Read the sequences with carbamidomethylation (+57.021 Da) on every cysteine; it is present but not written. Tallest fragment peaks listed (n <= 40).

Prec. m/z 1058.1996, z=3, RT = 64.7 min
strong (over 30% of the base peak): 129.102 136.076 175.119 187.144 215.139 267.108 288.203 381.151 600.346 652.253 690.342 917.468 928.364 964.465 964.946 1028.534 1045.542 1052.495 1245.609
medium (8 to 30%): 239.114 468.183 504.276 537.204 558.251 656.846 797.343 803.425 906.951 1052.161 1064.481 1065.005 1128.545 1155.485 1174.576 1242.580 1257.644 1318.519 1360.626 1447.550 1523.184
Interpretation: KANEDELKRLDEELEDAEKNLGESEIR
Confidence in the match: 90%
PTMs: none | Molecular formula: C131H218N38O53 | Monoisotopic mass: 3171.5531 Da | Precursor error: +7.5 ppm | Explained intensity: 35% | Backbone bonds with an ion: 10 of 26 | Protein match: 26S proteasome non-ATPase regulatory subunit 6 (PSMD6, Q15008) | Location: 75-101 | Species: Homo sapiens | Neutral mass: 3171.577 Da | Residues whose order the peaks leave open: K1-D5, E6-D11, E12-E15, A17-K19, G22-E23, S24-E25
Matched peaks:
175.119 y1
288.203 y2
504.276 y4
558.251 b5
656.846 b11++
690.342 y6
803.425 y7
906.951 b15++
917.468 y8
964.465 b16++
1028.534 y9-NH3
1128.545 b19++

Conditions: The biological material was derived from Homo sapiens. Peptides were generated by digestion with trypsin. How were the ions fragmented? By HCD.